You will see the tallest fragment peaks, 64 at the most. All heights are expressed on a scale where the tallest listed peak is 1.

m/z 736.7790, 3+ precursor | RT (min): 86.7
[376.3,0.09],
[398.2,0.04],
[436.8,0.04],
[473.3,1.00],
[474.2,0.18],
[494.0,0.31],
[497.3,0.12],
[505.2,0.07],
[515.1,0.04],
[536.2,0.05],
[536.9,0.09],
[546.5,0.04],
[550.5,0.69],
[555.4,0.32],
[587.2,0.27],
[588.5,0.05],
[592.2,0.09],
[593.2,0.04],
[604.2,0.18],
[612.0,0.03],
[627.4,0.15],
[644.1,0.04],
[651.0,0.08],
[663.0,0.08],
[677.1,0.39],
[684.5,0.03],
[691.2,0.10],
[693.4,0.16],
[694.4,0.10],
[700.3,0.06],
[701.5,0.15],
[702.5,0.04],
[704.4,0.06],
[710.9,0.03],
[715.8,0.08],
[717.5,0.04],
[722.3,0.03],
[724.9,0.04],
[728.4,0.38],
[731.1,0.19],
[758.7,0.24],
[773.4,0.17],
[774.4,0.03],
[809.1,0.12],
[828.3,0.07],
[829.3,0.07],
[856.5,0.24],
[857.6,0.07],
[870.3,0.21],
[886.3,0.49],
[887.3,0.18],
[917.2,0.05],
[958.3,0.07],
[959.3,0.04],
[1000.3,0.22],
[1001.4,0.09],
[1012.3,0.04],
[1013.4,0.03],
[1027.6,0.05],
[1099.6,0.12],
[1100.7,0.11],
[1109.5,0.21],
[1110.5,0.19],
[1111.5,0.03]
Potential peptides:
1. [TMT6plex]-K[TMT6plex]ATLNLPGVYTSEK[TMT6plex] (0.99)
Matched intensity: 44% | Observed mass: 2207.315 Da
Annotation:
[376.3,0.09] = y1,
[398.2,0.04] = ?,
[436.8,0.04] = b4^2+,
[473.3,1.00] = ?,
[474.2,0.18] = ?,
[494.0,0.31] = b5^2+,
[497.3,0.12] = ?,
[505.2,0.07] = y2,
[515.1,0.04] = ?,
[536.2,0.05] = ?,
[536.9,0.09] = ?,
[546.5,0.04] = ?,
[550.5,0.69] = b6^2+,
[555.4,0.32] = y8^2+,
[587.2,0.27] = b1,
[588.5,0.05] = ?,
[592.2,0.09] = y3,
[593.2,0.04] = y3 isotope,
[604.2,0.18] = ?,
[612.0,0.03] = y9^2+,
[627.4,0.15] = b8^2+,
[644.1,0.04] = ?,
[651.0,0.08] = ?,
[663.0,0.08] = ?,
[677.1,0.39] = b9^2+,
[684.5,0.03] = ?,
[691.2,0.10] = ?,
[693.4,0.16] = y4,
[694.4,0.10] = ?,
[700.3,0.06] = ?,
[701.5,0.15] = ?,
[702.5,0.04] = ?,
[704.4,0.06] = ?,
[710.9,0.03] = ?,
[715.8,0.08] = ?,
[717.5,0.04] = ?,
[722.3,0.03] = ?,
[724.9,0.04] = ?,
[728.4,0.38] = ?,
[731.1,0.19] = precursor-18^3+,
[758.7,0.24] = b10^2+,
[773.4,0.17] = ?,
[774.4,0.03] = ?,
[809.1,0.12] = b11^2+,
[828.3,0.07] = ?,
[829.3,0.07] = ?,
[856.5,0.24] = y5,
[857.6,0.07] = y5 isotope,
[870.3,0.21] = ?,
[886.3,0.49] = ?,
[887.3,0.18] = ?,
[917.2,0.05] = b13^2+,
[958.3,0.07] = ?,
[959.3,0.04] = ?,
[1000.3,0.22] = ?,
[1001.4,0.09] = ?,
[1012.3,0.04] = ?,
[1013.4,0.03] = ?,
[1027.6,0.05] = ?,
[1099.6,0.12] = b6,
[1100.7,0.11] = b6 isotope,
[1109.5,0.21] = y8,
[1110.5,0.19] = ?,
[1111.5,0.03] = ?

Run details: Sample source (organism): Mus musculus. Proteins were cut into peptides with trypsin. Precursor fragmentation: CID. Fragment tolerance: 0.5 m/z.